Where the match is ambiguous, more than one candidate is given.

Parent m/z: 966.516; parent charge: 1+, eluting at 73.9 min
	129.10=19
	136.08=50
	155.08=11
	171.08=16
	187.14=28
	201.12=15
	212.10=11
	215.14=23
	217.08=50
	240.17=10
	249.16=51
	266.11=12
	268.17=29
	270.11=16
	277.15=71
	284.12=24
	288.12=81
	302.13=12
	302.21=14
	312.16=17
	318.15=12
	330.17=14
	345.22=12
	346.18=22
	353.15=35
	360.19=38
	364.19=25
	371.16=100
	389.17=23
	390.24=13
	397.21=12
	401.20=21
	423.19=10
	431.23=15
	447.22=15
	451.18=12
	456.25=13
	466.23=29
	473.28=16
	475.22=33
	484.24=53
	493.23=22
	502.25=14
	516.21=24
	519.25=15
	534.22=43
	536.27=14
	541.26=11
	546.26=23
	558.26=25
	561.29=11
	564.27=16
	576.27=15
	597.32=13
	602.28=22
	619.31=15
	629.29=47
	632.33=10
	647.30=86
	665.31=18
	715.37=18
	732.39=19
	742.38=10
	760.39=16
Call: YLSEATIGL
How sure: 0.99
Elemental formula: C44H71N9O15 | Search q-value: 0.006 | Protein match: GDP-Man:Man(3)GlcNAc(2)-PP-Dol alpha-1,2-mannosyltransferase (ALG11, Q2TAA5) | Location: 384-392 | Organism: Homo sapiens | Neutral mass: 965.509 Da
Interpreted peaks: 136.08 imm. Y; 249.16 a2; 270.11 internal-SEA-H2O; 277.15 b2; 284.12 internal-EAT-H2O; 288.12 internal-SEA; 302.13 internal-EAT; 302.21 y3; 312.16 internal-LSE-H2O; 330.17 internal-LSE; 364.19 b3; 389.17 internal-SEAT; 401.20 internal-LSEA; 475.22 b4-H2O; 493.23 b4; 536.27 a5; 546.26 b5-H2O; 564.27 b5; 647.30 b6-H2O; 665.31 b6; 760.39 b7-H2O

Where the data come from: The sample material stems from Homo sapiens. Recorded for this sample: extract: HLA-I bound peptides (immunoprecipitation). Proteolytic digestion was not part of the sample preparation. Fragmentation was carried out by HCD, with Orbitrap Fusion Lumos as the instrument.